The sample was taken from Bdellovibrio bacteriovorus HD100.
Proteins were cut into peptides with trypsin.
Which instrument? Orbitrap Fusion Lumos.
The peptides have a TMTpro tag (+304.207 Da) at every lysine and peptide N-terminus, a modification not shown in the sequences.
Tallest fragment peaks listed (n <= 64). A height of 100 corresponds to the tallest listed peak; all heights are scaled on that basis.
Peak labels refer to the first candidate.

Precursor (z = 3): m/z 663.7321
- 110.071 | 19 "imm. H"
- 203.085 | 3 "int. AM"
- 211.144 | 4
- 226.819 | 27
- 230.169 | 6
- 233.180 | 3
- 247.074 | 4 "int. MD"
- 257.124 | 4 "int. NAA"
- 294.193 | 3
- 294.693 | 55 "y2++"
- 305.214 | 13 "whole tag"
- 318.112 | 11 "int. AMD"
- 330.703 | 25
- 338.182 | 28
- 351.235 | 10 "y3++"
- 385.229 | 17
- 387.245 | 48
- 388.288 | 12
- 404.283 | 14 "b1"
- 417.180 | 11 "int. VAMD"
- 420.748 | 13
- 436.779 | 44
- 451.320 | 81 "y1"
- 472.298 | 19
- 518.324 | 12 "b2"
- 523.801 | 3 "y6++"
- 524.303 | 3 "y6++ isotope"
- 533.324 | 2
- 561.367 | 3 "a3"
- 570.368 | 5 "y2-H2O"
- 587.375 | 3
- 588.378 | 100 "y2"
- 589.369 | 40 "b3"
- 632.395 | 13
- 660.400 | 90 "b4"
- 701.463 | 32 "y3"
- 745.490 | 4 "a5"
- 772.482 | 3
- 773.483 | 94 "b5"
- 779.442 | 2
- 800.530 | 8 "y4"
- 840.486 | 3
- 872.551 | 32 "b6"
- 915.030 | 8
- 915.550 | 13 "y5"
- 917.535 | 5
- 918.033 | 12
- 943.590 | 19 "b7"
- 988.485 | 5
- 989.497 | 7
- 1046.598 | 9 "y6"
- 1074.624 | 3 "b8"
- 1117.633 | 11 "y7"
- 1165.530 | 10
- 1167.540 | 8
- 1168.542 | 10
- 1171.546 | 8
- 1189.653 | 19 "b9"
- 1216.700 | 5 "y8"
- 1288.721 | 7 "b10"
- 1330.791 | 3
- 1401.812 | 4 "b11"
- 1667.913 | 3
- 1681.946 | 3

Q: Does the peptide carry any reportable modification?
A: No, there is none to report.

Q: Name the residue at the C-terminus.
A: That is lysine (K).

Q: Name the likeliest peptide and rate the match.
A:
- VNAALVAMDVIHK (99%)